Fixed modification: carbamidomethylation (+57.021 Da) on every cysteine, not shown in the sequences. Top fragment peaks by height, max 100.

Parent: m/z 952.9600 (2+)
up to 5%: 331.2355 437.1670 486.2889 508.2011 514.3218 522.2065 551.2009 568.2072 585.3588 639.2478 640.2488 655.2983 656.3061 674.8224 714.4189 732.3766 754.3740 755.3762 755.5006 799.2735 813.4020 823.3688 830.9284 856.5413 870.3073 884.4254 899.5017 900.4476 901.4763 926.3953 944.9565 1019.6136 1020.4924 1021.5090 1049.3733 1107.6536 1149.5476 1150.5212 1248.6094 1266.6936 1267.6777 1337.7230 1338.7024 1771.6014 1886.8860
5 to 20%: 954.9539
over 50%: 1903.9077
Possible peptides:
1. MDGTYACSYTPLK[hydroxyisobutyryl]AIK | low, 40%
Labelled peaks: 331.2355 [y3], 755.5006 [y6], 856.5413 [y7], 1019.6136 [y8], 1266.6936 [y10], 1337.7230 [y11], 568.2072 [b5], 639.2478 [b6], 799.2735 [b7], 1049.3733 [b9], 823.3688 [b14(2+)]

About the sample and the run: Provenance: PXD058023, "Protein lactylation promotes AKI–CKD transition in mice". The sample under study is from Mus musculus. The study asks whether protein lactylation drives the transition from acute kidney injury to chronic kidney disease in mice. Severe and moderate ischemic AKI models (35 or 25 min bilateral renal ischemia) were compared, and the lactylome of kidney tissue was profiled over time after injury. Sample details: material: kidney. Protease used: trypsin. Spectrometer: timsTOF Pro. Fragment m/z values are singly charged equivalents where a charge could be assigned, and as recorded otherwise.